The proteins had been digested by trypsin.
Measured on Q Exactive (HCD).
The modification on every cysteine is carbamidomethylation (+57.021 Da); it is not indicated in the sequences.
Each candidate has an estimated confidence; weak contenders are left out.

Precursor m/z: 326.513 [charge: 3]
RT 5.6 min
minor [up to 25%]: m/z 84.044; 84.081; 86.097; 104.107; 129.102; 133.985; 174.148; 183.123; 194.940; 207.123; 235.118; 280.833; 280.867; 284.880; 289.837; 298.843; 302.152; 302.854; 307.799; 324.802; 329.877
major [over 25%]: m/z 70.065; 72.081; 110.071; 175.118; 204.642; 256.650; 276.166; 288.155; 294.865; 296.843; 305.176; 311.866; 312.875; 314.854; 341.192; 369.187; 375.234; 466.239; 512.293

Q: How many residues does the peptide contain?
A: It contains 8 residues.

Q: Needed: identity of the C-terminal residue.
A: Arginine [R].

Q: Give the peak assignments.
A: y1 +R (175.118), y2 +T (276.166), y3 +V (375.234), y4 +H (512.293), y4++ (256.650), y5++ +P (305.176), b1 +(+26)-R (183.123), b3 +GE (369.187), b4 +P (466.239), b5++ +H (302.152), a3 (341.192), int. PH-CO (207.123), int. PH (235.118), imm. P (70.065), imm. V (72.081), imm. E-H2O (84.044), imm. H (110.071)

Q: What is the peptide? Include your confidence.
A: (+26)-RGEPHVTR, good

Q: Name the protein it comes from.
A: Serine/threonine-protein phosphatase 2A catalytic subunit alpha isoform (Ppp2ca, P63330), residues 295 to 302 (other genes whose proteins hold it: 1).

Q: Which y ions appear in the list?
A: y1, y2, y3, y4 and y5.

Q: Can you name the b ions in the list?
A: b1, b3, b4 and b5.

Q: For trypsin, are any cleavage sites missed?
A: Total missed: 1 (after R1).